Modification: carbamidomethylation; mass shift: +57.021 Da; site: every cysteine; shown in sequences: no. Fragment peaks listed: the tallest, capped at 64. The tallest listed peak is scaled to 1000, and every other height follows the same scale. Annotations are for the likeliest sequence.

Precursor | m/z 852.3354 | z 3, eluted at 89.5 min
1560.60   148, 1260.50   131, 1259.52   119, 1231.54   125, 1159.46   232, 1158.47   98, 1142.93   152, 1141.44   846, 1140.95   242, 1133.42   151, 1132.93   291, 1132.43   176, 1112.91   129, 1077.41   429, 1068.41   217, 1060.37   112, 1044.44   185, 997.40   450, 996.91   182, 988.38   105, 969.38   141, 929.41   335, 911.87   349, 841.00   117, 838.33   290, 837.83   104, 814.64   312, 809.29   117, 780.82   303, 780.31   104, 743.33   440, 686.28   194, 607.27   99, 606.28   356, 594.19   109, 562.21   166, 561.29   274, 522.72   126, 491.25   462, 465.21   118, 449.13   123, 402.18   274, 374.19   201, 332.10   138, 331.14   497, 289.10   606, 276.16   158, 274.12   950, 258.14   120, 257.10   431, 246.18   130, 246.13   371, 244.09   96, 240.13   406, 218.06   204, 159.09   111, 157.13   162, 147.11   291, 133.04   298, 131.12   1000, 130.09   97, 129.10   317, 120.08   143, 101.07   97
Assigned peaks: y1 +K = 147.11 | y2 +E = 276.16 | y4 +SQ = 491.25 | y4^2 = 246.13 | y5 +D = 606.28 | y6 +H = 743.33 | y7 +W = 929.41 | y7^2 = 465.21 | y8 +D = 1044.44 | y8^2 = 522.72 | y9 +N[+0.9840] = 1159.46 | y10 +T = 1260.50 | y13 +GDQ = 1560.60 | y13^2 = 780.82 | y14^2 +D = 838.33 | y15^2 +F = 911.87 | y17^2 +GN = 997.40 | y18^2 +C = 1077.41 | y19^2 +A = 1112.91 | y20^2 +G = 1141.44 | y21^3 +C = 814.64 | b2 +LC = 274.12 | b3 +G = 331.14 | b4 +A = 402.18 | b5 +C = 562.21 | y1-H2O = 129.10 | y1-NH3 = 130.09 | y2-H2O = 258.14 | y11-NH3^2 = 686.28 | y17-H2O^2 = 988.38 | y18-H2O^2 = 1068.41 | y20-H2O^2 = 1132.43 | y20-NH3^2 = 1132.93 | a4 = 374.19 | int(CG) = 218.06 | int(DQ) = 244.09 | int(CGA) = 289.10 | int(CGN) = 332.10 | int(CGAC) = 449.13 | imm Q = 101.07 | imm F = 120.08 | imm C(cam) = 133.04 | imm W = 159.09
Ranking:
#1 LCGACGNFDGDQTN[+0.9840]DWHDSQEK, probability 0.90
#2 LCGACGNFDGDQ[+0.9840]TNDWHDSQEK, probability 0.05
Elemental formula: C103H147N31O42S2
Precursor error: +3.2 ppm
Explained intensity: 73%
Backbone bonds with an ion: 17 of 21
Species: Homo sapiens
Order not shown by the fragments: G6-N7, G10-Q12, S19-Q20

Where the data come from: Source organism: Homo sapiens. Experimental condition: material: colorectal tissue, microdissected cells (FFPE); clinical group: adenoma. The proteins underwent trypsin digestion. Note that fragmentation was by HCD.